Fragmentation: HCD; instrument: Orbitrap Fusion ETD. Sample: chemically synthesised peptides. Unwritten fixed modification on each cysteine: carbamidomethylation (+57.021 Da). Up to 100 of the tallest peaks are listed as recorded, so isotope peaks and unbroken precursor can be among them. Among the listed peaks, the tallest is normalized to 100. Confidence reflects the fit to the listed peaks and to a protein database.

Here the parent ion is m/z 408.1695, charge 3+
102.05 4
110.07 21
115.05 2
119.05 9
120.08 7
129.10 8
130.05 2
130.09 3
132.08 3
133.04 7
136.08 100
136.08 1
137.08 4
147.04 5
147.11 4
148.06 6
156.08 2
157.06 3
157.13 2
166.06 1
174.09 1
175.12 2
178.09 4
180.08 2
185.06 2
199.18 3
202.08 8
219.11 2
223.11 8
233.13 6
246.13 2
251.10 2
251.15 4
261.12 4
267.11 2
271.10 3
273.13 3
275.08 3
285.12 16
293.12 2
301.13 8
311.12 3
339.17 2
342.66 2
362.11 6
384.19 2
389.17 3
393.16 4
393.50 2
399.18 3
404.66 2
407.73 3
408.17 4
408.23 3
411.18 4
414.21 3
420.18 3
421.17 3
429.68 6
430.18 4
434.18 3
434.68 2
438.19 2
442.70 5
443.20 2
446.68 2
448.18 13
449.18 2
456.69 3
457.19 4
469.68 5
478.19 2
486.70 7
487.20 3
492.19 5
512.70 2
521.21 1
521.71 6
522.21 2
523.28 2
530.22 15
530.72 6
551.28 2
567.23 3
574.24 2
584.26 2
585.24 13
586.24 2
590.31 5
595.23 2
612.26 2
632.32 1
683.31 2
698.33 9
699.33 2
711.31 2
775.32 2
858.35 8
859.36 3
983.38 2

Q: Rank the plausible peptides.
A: YSNCLHYHE, very high, 99%

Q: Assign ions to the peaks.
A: 136.08 (imm Y), 110.07 (imm H), 285.12 (y2), 530.22 (y8^2+), 448.18 (y3), 585.24 (y4), 698.33 (y5), 301.13 (int HY), 858.35 (y6), 202.08 (int SN), 223.11 (a2), 486.70 (y7^2+), 133.04 (imm C(cam)), 429.68 (y6^2+), 362.11 (int SNC), 521.71 (y8-17^2+), 148.06 (y1), 530.72 (y8^2+ isotope), 411.18 (int CLH), 137.08 (imm Y isotope), 408.17 (prec^3+), 251.15 (int LH), 430.18 (y3-18), 102.05 (imm E), 859.36 (y6 isotope), 273.13 (int HY-28), 275.08 (int NC), 567.23 (y4-18), 487.20 (y7^2+ isotope), 414.21 (int LHY), 522.21 (y8-17^2+ isotope), 586.24 (y4 isotope), 267.11 (y2-18), 699.33 (y5 isotope), 478.19 (y7-17^2+), 775.32 (b6), 449.18 (y3 isotope), 438.19 (int HYH), 293.12 (y4^2+), 251.10 (b2), 551.28 (int LHYH), 130.05 (y1-18), 574.24 (int CLHY), 521.21 (y8-18^2+), 174.09 (int SN-28)

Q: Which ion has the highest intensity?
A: You are looking at imm Y at m/z 136.08, which corresponds to the immonium ion of tyrosine.

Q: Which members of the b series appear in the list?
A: b2 and b6.

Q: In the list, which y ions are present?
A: y1, y2, y3, y4, y5, y6, y7 and y8.